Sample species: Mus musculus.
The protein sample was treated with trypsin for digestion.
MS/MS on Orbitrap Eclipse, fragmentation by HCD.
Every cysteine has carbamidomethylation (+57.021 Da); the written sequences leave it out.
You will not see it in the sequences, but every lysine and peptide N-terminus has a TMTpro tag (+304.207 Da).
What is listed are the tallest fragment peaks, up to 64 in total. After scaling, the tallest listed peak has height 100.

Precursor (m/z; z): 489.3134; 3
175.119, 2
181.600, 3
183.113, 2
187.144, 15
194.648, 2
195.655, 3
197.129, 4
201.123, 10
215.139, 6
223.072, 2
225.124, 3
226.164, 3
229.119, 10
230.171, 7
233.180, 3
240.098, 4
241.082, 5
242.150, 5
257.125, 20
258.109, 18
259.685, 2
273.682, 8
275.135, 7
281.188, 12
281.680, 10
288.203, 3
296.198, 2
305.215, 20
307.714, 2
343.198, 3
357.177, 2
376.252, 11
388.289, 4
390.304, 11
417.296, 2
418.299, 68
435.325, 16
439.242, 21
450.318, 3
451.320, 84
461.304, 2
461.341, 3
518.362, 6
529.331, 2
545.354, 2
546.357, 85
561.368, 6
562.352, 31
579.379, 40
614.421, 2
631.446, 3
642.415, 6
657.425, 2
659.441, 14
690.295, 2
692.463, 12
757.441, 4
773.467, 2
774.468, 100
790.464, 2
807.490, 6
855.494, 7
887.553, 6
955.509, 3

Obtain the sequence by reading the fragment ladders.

The 3+ precursor ion, m/z 489.3134, has neutral mass 1464.918 Da.

For the y series, read from the C-terminus and start from water plus a proton (19.018):
y1 451.320: +432.302 = K(+304.21)
y2 579.379: +128.059 = Q
y3 692.463: +113.084 = L/I
y4 807.490: +115.027 = D
From the final y ion to the whole peptide (MH+): 658.44 = residues not identified by this step

b ladder (N-terminus first), start = proton (1.007):
b1 418.299: +417.292 = L/I with the terminal +304.21
b2 546.357: +128.058 = Q
b3 659.441: +113.084 = L/I
b4 774.468: +115.027 = D
b5 887.553: +113.085 = L/I
Mass difference, last b ion to MH+ minus H2O: 560.36 = perhaps K(+304.21) + Q (order unknown)

The sequence assigned to this spectrum is LQLDLQK, and its computed mass is 1464.916 Da. Caveat: nothing in these steps tells L from I.

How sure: 0.98
Matched peaks: internal-LD-CO = 201.123; y1 2+ = 226.164; internal-LD = 229.119; internal-QL = 242.150; y2-NH3 2+ = 281.680; cleaved tag = 305.215; internal-QLD = 357.177; a1 = 390.304; b1 = 418.299; y1 = 451.320; a2 = 518.362; b2-NH3 = 529.331; b2 = 546.357; y2-H2O = 561.368; y2-NH3 = 562.352; y2 = 579.379; a3 = 631.446; b3-NH3 = 642.415; b3 = 659.441; y3 = 692.463; b4-NH3 = 757.441; b4 = 774.468; y4-NH3 = 790.464; y4 = 807.490; b5 = 887.553